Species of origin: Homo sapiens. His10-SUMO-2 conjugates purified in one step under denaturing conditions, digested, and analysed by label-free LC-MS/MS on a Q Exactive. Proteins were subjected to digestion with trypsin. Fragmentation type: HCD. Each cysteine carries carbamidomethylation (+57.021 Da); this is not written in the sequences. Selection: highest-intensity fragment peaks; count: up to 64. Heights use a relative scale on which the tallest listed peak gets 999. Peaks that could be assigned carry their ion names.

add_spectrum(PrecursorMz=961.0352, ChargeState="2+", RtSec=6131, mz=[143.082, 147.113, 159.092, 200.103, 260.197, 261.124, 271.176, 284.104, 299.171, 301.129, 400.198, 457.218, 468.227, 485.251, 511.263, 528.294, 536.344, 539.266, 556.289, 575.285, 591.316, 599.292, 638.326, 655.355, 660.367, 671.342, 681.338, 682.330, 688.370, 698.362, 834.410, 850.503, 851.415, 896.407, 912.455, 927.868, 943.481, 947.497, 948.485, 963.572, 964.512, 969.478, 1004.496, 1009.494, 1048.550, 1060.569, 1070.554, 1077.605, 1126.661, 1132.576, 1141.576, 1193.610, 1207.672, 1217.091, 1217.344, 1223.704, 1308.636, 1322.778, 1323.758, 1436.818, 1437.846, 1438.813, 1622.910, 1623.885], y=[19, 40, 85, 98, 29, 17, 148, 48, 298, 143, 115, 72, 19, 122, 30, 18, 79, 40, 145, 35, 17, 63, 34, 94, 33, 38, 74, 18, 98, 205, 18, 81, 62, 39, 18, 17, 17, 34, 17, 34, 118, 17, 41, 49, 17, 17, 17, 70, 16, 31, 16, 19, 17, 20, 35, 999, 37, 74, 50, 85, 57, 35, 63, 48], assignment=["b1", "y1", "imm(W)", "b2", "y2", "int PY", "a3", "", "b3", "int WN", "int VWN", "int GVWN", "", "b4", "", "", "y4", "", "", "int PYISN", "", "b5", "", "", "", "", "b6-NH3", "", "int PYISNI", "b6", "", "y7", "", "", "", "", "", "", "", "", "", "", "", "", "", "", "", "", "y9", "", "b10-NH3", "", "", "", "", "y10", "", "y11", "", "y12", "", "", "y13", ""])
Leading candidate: (+43.01)-VGVWNVPYISNIYLIK (99%)
Mods: carbamylation on the N-terminus
Elemental formula: C93H141N21O23
Explained intensity: 67%
Cleavages seen: 11 of 15
Protein: Procollagen-lysine,2-oxoglutarate 5-dioxygenase 1 (PLOD1, Q02809)
Position in protein: 443-458
Neutral mass: 1920.056 Da
Stretches of unproven order: Y8-I9, S10-I12, Y13-L14